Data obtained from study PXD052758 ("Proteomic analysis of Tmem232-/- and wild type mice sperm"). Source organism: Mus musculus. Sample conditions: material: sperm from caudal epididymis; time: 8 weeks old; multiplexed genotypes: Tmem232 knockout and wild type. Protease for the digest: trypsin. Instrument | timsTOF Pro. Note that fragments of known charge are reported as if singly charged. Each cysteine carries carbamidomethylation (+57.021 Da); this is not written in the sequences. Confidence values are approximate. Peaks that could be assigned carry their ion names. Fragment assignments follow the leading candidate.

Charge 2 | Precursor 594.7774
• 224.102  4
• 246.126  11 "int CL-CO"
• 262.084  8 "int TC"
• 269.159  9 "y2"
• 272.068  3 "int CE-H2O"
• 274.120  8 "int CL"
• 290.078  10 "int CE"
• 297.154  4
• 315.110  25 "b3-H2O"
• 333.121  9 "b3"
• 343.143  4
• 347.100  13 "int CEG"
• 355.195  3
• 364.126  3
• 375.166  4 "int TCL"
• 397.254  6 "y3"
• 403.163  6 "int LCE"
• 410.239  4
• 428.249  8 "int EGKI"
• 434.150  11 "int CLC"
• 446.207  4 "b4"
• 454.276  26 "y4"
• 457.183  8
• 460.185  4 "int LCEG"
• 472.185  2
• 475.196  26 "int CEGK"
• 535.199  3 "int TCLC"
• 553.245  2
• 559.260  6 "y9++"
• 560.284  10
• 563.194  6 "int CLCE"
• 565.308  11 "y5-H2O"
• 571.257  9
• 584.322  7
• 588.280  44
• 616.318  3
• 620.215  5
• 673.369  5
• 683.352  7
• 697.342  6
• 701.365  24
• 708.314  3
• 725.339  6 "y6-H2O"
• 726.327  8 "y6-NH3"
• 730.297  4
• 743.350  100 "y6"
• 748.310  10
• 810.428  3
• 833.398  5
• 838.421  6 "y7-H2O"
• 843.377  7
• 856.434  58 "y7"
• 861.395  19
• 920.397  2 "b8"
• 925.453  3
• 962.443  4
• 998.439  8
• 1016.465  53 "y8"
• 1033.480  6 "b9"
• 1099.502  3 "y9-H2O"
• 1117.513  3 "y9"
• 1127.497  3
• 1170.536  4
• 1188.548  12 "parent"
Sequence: ATCLCEGKIH (very high, 99%)
Elemental formula: C48H81N15O16S2; Precursor error: -2.1 ppm; Matched intensity: 68%; Source protein: Cysteine-rich secretory protein 1 (Crisp1, Q03401); Residues: 235-244; Protein's organism: Mus musculus